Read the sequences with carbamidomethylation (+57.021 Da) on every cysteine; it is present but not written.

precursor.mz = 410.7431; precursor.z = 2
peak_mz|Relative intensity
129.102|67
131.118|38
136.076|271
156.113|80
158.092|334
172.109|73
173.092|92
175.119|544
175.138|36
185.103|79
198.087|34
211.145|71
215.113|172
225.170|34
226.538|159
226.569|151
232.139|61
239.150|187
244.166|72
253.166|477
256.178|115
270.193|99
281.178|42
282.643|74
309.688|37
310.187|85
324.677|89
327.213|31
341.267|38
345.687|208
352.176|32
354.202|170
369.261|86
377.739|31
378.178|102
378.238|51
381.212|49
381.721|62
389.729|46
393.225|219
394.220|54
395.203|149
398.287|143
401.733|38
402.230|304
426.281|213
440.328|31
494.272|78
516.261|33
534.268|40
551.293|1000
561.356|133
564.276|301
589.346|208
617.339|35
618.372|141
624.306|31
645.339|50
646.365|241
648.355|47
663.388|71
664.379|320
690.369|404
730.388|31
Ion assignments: 551.293 [y5]; 175.119 [y1]; 253.166 [b2-NH3]; 690.369 [y6-NH3]; 158.092 [y1-NH3]; 402.230 [precursor-NH3^2]; 136.076 [imm(Y)]; 646.365 [b6]; 426.281 [b4]; 345.687 [y6-NH3^2]; 589.346 [b5]; 215.113 [y2-NH3]; 354.202 [y6^2]; 395.203 [y3]; 398.287 [a4]; 618.372 [a6]; 378.178 [y3-NH3]; 270.193 [b2]; 310.187 [b3-NH3]; 494.272 [y4]; 232.139 [y2]; 534.268 [y5-NH3]; 327.213 [b3]
Candidate peptides:
* LRGVYGR (prob. 99%)
Mods: none | Molecular formula: C36H61N13O9 | Mass error: +0.2 ppm | Share of listed intensity explained: 62% | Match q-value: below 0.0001 | Neutral mass: 819.472 Da | Cleavage: one end was not made by the enzyme

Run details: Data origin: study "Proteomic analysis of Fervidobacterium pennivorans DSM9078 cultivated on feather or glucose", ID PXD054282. Taxonomy: Fervidobacterium pennivorans DSM 9078. The study asks which enzymes the thermophilic anaerobe Fervidobacterium pennivorans DSM 9078 uses to degrade chicken feather keratin. Cells were grown with feather or glucose as the sole carbon source, and both the cellular proteome and the exoproteome were analysed by label-free shotgun proteomics. Sample conditions: strain: DSM 9078; genome: CP003260. Digested with trypsin. The experiment used Orbitrap Exploris 480 as its mass spectrometer.